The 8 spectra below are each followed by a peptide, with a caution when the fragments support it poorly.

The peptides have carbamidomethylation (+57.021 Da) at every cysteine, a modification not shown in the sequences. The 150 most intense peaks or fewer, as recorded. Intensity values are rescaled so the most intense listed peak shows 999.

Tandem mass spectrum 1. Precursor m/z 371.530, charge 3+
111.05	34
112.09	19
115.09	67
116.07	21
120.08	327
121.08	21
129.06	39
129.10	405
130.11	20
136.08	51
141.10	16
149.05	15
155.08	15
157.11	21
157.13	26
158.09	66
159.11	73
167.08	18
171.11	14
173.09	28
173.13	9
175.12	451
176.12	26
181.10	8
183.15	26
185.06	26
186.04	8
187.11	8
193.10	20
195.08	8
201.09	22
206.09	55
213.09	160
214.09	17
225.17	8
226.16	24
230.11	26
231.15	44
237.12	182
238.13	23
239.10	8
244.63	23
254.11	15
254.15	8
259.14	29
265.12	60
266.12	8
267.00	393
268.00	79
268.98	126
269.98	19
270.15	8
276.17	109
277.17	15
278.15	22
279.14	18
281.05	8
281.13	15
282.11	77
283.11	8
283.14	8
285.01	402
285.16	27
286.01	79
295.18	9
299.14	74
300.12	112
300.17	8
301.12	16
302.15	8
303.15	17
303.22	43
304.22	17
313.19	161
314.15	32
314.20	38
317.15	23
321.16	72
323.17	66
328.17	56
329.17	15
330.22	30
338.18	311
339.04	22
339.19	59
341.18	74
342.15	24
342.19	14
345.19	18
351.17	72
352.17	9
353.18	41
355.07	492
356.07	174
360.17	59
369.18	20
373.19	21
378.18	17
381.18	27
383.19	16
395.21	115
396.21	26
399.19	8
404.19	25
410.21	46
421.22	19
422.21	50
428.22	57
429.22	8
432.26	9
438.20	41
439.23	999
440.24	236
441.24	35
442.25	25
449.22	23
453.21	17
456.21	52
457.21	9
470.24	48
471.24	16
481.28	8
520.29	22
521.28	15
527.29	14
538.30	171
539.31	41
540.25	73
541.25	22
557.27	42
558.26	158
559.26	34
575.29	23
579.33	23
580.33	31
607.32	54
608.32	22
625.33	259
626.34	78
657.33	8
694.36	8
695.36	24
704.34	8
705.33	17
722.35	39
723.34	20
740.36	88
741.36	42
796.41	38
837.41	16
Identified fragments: y1 +R 175.12, y2 +Y 338.18, y3 +T 439.23, y4 +V 538.30, y5 +S 625.33, y6 +N[+0.9840] 740.36, y7 +P 837.41, b2 +FK 276.17, b4^2 +PN[+0.9840] 244.63, b5 +S 575.29, y1-18 157.11, y1-17 158.09, y2-17 321.16, y3-18 421.22, y3-17 422.21, y4-18 520.29, y5-18 607.32, y6-18 722.35, y6-17 723.34, y7-18^2 410.21, b2-17 259.14, b4-18 470.24, b5-18 557.27, b5-17 558.26, b6-17 657.33, int. SV-28 159.11, int. SV 187.11, int. PN[+0.9840] 213.09, int. KP 226.16, int. TY-28 237.12, int. TY 265.12, int. PN[+0.9840]S-18 282.11, int. PN[+0.9840]S 300.12, int. KPN[+0.9840] 341.18, int. PN[+0.9840]SV 399.19, int. KPN[+0.9840]S 428.22, R-17 immonium 112.09, F immonium 120.08, Y immonium 136.08, F immonium isotope 121.08, y1 isotope 176.12, int. PN[+0.9840] isotope 214.09, int. TY-28 isotope 238.13, int. TY isotope 266.12, b2 isotope 277.17, int. PN[+0.9840]S-18 isotope 283.11, int. PN[+0.9840]S isotope 301.12, y2 isotope 339.19, int. KPN[+0.9840] isotope 342.19, int. KPN[+0.9840]S isotope 429.22, y3 isotope 440.24, y3 2nd isotope 441.24, b4-18 isotope 471.24, y4 isotope 539.31, b5-17 isotope 559.26, y5-18 isotope 608.32, y5 isotope 626.34, y6 isotope 741.36
Best hit: FKPN[+0.9840]SVTYR, 0.98
Cleavages seen: 7 of 8

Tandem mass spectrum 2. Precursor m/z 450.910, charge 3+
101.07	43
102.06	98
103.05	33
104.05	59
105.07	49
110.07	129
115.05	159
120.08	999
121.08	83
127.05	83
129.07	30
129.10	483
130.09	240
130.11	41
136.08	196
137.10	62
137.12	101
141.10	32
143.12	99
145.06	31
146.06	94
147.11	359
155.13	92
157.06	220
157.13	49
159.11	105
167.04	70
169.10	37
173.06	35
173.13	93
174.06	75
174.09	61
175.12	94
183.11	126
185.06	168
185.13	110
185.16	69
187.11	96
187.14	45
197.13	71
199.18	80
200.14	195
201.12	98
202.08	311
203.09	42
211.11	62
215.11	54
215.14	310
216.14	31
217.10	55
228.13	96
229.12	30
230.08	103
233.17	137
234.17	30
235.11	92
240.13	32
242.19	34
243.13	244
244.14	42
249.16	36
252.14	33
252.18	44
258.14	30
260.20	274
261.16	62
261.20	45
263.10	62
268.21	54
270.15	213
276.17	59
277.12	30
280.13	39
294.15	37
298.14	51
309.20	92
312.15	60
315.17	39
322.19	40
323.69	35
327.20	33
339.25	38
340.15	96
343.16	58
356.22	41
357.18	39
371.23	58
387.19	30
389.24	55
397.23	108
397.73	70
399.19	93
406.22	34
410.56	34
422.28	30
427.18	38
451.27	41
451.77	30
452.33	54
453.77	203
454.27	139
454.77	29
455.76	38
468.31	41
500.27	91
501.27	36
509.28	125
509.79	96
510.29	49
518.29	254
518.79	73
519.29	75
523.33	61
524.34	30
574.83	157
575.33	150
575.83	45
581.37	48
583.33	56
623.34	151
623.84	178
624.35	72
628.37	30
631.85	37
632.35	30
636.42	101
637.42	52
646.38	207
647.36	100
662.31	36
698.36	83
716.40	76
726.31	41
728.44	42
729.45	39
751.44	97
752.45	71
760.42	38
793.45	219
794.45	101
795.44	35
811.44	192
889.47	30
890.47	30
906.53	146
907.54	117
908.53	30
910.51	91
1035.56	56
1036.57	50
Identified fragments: y1 +K 147.11, y2 +L 260.20, y4 +EE 518.29, y5 +K 646.38, y5^2 323.69, y6 +F 793.45, y6^2 397.23, y7 +L 906.53, y7^2 453.77, y8 +E 1035.56, y9^2 +L 574.83, y1-18 129.10, y1-17 130.09, y2-18 242.19, y3-18 371.23, y4-18 500.27, y5-18 628.37, y8-18^2 509.28, y10-18^2 623.34, b2-18 185.06, b3-18 298.14, b4-18 427.18, int. KEE 387.19, E immonium 102.06, F immonium 120.08, F immonium isotope 121.08, y1-18 isotope 130.11, y2 isotope 261.20, y6^2 isotope 397.73, y7^2 isotope 454.27, y7^2 2nd isotope 454.77, y4-18 isotope 501.27, y8-18^2 isotope 509.79, y8-18^2 2nd isotope 510.29, y4 isotope 519.29, y9^2 isotope 575.33, y9^2 2nd isotope 575.83, y10-18^2 isotope 623.84, y10-18^2 2nd isotope 624.35, y6 isotope 794.45, y7 isotope 907.54, y7 2nd isotope 908.53, y8 isotope 1036.57
Best hit: SN[+0.9840]LELFKEELK, 0.75 or SNLELFKEELK isolated at M+1, 0.20
Either deamidation, or the instrument picked a heavier isotope.

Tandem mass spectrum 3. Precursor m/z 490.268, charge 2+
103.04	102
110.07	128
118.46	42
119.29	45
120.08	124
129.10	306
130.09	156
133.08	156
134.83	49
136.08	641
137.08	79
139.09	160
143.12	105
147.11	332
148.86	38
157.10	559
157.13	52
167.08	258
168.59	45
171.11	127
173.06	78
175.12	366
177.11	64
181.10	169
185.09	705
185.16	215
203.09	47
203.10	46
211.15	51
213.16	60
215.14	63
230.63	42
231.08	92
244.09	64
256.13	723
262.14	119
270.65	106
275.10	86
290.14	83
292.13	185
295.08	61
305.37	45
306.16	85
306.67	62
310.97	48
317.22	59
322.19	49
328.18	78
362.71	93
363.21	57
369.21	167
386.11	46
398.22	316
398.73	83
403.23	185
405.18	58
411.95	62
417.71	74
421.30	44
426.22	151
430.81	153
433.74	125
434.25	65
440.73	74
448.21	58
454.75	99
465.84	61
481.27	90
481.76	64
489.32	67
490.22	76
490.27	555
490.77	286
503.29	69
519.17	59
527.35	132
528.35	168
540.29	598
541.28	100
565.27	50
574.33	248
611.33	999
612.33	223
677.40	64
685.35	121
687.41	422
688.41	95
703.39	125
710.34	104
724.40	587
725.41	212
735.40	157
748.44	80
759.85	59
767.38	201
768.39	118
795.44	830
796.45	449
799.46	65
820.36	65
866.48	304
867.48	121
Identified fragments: y1 +R 175.12, y2 +D 290.14, y3 +L 403.23, y4 +H 540.29, y4^2 270.65, y5 +A 611.33, y5^2 306.16, y6 +L 724.40, y6^2 362.71, y7 +A 795.44, y7^2 398.22, y8 +A 866.48, y8^2 433.74, b2 +[+42.0106]-AA 185.09, b3 +A 256.13, b4 +L 369.21, b2-18 167.08, a2 157.10, int. LAH 322.19, H immonium 110.07, y5^2 isotope 306.67, y6^2 isotope 363.21, y7^2 isotope 398.73, y8^2 isotope 434.25, y5 isotope 612.33, y6 isotope 725.41, y7 isotope 796.45, y8 isotope 867.48
Best hit: [+42.0106]-AAALAHLDR, 0.99
Cleavages seen: 8 of 8

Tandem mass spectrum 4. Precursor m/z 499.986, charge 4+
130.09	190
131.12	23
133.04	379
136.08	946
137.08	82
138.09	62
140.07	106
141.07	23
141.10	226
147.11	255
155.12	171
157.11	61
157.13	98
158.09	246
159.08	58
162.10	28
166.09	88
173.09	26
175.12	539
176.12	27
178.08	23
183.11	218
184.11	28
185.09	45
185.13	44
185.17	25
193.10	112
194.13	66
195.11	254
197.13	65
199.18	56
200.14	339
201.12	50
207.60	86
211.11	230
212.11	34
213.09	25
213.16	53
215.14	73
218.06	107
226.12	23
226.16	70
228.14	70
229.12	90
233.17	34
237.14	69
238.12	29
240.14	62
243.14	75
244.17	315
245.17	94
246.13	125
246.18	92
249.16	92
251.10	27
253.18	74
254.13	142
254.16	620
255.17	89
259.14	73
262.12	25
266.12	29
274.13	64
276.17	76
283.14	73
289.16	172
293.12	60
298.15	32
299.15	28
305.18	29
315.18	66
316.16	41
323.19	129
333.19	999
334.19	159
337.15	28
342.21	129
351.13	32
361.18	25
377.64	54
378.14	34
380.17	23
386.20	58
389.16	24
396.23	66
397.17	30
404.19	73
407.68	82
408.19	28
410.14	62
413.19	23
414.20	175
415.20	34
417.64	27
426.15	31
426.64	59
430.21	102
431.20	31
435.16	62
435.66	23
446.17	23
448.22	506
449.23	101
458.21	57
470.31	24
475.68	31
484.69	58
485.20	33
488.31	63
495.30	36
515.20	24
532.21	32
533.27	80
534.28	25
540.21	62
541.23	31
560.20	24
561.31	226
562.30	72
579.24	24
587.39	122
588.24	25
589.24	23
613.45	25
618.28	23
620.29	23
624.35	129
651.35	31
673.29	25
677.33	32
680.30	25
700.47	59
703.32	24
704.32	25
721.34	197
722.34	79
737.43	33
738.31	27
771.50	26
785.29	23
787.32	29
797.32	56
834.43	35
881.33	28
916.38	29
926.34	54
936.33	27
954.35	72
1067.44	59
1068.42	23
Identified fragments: y1 +R 175.12, y2 +T 276.17, y3 +G 333.19, y4 +D 448.22, y5 +L 561.31, y6 +C 721.34, y7 +L 834.43, y1-18 157.11, y1-17 158.09, y2-17 259.14, y3-18 315.18, y4-18 430.21, y6-18 703.32, y6-17 704.32, int. CLD 389.16, C(cam) immonium 133.04, Y immonium 136.08, Y immonium isotope 137.08, y1 isotope 176.12, y3 isotope 334.19, y4 isotope 449.23, y5 isotope 562.30, y6 isotope 722.34
Best hit: [+43.0058]-N[+0.9840]LNEKDYELLCLDGTR, 0.50 or [+43.0058]-NLN[+0.9840]EKDYELLCLDGTR, 0.30 or [+43.0058]-NLNEKDYELLCLDGTR isolated at M+1, 0.05

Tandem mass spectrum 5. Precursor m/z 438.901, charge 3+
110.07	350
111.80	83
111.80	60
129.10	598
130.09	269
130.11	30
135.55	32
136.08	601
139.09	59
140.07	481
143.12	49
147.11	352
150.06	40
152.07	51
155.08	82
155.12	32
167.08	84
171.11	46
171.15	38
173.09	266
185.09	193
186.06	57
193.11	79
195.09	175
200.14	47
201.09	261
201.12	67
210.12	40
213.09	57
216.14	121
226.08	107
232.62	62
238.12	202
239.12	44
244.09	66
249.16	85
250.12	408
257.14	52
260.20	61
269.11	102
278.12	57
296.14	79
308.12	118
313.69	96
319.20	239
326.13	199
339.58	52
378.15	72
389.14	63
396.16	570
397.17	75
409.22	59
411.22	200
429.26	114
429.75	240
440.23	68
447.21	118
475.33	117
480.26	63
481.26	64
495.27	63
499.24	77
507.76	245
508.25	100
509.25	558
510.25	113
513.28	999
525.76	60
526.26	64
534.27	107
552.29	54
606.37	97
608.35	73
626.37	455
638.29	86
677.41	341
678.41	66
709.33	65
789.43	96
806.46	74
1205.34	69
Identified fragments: y1 +K 147.11, y2 +L 260.20, y4 +SK 475.33, y5 +M 606.37, y6 +A 677.41, y7 +E 806.46, b2 +HG 195.09, b4 +SN 396.16, b5 +I 509.25, b6 +E 638.29, b7 +A 709.33, y1-18 129.10, y1-17 130.09, y7-17 789.43, y10-17^2 552.29, b4-18 378.15, a5 481.26, H immonium 110.07, y1-18 isotope 130.11, b4 isotope 397.17, b5 isotope 510.25, y6 isotope 678.41
Best hit: HGSNIEAMSKLK, 0.99
Cleavages seen: 8 of 11

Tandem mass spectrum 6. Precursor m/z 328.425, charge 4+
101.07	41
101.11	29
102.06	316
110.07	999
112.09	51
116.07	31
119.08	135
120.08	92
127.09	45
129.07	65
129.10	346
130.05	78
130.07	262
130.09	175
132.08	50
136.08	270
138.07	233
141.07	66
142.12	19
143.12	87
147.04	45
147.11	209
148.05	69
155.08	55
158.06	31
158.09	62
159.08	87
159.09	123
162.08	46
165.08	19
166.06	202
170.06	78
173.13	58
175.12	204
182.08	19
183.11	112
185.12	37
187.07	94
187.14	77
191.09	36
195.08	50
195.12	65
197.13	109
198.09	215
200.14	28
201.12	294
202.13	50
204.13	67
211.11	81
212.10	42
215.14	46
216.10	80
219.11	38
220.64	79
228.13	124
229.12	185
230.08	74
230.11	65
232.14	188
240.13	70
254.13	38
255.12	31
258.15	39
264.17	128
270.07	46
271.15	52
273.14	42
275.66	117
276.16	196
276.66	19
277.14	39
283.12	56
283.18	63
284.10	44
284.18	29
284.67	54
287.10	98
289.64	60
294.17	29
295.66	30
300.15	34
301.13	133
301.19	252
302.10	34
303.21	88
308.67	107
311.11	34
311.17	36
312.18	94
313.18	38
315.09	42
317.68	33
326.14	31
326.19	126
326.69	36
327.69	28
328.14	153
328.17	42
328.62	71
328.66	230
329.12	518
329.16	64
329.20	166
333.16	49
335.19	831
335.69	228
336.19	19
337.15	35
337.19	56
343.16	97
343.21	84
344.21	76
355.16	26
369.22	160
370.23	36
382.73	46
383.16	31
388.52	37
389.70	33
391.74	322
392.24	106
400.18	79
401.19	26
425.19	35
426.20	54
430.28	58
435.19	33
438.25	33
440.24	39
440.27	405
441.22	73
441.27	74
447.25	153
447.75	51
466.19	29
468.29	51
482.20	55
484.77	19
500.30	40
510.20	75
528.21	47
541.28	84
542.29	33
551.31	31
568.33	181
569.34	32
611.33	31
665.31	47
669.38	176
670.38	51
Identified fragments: y1 +K 147.11, y2 +R 303.21, y3 +H 440.27, y3^2 220.64, y4 +Q 568.33, y4^2 284.67, y5 +T 669.38, y5^2 335.19, y6^2 +I 391.74, y8^2 +GE 484.77, y10^4 +NN[+0.9840] 300.15, b2 +LN 228.13, b3 +N[+0.9840] 343.16, b4 +G 400.18, y1-18 129.10, y1-17 130.09, y4-17 551.31, y4-17^2 276.16, y5-18^2 326.19, y6-18^2 382.73, y7-18^2 447.25, b2-17 211.11, b3-17 326.14, b4-17 383.16, a2 200.14, int. NN[+0.9840]G 287.10, int. N[+0.9840]GE 302.10, Q immonium 101.07, K immonium 101.11, E immonium 102.06, H immonium 110.07, R-17 immonium 112.09, y4-17^2 isotope 276.66, y5-18^2 isotope 326.69, y5^2 isotope 335.69, y5^2 2nd isotope 336.19, y6^2 isotope 392.24, b4 isotope 401.19, y3 isotope 441.27, y7-18^2 isotope 447.75, y4 isotope 569.34, y5 isotope 670.38
Best hit: LNN[+0.9840]GEITQHRK, 0.95 or LN[+0.9840]NGEITQHRK, 0.05
The doubt is over which residue is modified.
Cleavages seen: 10 of 10

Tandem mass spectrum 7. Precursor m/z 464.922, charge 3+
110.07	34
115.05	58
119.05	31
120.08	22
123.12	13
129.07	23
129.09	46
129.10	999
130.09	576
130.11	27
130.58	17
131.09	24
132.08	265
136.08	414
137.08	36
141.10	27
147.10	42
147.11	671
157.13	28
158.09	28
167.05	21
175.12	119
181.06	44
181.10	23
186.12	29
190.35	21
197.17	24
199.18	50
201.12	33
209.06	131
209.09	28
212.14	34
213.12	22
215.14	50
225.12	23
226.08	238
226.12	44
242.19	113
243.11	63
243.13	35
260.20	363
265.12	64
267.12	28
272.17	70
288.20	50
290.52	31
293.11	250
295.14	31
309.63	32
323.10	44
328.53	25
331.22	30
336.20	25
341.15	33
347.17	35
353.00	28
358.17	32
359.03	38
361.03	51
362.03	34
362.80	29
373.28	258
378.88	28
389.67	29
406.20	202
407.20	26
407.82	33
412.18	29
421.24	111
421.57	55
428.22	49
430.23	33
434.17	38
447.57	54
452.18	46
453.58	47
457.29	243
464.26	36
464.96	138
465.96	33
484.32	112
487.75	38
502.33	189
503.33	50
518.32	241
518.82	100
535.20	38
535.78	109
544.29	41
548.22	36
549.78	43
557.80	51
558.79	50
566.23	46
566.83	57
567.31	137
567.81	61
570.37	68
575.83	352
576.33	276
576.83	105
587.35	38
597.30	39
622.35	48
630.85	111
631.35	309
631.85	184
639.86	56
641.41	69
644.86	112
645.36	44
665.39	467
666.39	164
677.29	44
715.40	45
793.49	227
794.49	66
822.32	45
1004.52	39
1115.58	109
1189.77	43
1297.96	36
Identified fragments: y1 +K 147.11, y2 +I 260.20, y3 +I 373.28, y4 +E 502.33, y5 +Y 665.39, y6 +K 793.49, y8^2 +NK 518.32, y9^2 +D 575.83, y10^2 +Q 639.86, b2 +NQ 243.11, y1-18 129.10, y1-17 130.09, y2-18 242.19, y4-18 484.32, y9-18^2 566.83, y9-17^2 567.31, y10-18^2 630.85, y10-17^2 631.35, b2-17 226.08, int. EI-28 215.14, int. EI 243.13, int. YE-28 265.12, int. YE 293.11, int. YEI 406.20, Y immonium 136.08, y1-18 isotope 130.11, y1-17 isotope 131.09, Y immonium isotope 137.08, int. YEI isotope 407.20, y4 isotope 503.33, y8^2 isotope 518.82, y9-17^2 isotope 567.81, y9^2 isotope 576.33, y9^2 2nd isotope 576.83, y10-17^2 isotope 631.85, y5 isotope 666.39
Best hit: NQDNKKYEIIK, 0.99
Cleavages seen: 9 of 10

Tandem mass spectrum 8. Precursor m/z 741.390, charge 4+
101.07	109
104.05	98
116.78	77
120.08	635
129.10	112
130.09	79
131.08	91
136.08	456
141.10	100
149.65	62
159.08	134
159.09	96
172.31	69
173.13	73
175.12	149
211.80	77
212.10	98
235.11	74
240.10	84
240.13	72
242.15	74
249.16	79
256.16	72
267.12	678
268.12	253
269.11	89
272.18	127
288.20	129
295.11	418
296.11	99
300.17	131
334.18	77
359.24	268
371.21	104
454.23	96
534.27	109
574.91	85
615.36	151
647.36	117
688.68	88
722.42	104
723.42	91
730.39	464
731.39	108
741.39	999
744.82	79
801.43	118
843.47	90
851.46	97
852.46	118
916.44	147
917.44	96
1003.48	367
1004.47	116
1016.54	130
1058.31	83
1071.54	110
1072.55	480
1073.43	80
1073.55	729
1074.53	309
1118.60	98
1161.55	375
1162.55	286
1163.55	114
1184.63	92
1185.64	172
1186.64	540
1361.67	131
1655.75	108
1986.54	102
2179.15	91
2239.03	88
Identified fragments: y1 +R 175.12, y2 +L 288.20, y3 +A 359.24, y5 +QQ 615.36, y6 +D 730.39, y7 +A 801.43, y8 +D 916.44, y9 +S 1003.48, y10 +A 1074.53, y11 +S 1161.55, y13 +TV 1361.67, b2 +LW 300.17, b3 +A 371.21, b4 +Y 534.27, b5 +L 647.36, b7-18 843.47, a2 272.18, Q immonium 101.07, Y immonium 136.08, W immonium 159.09, y6 isotope 731.39, y8 isotope 917.44, y11 isotope 1162.55, y11 2nd isotope 1163.55
Best hit: LWAYLTIQQLLEQTVSASDADQQALR isolated at M+1, 0.90
Cleavages seen: 15 of 25

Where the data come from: Species of origin: Homo sapiens. The enzyme used for digestion was trypsin. Fragmentation method: HCD.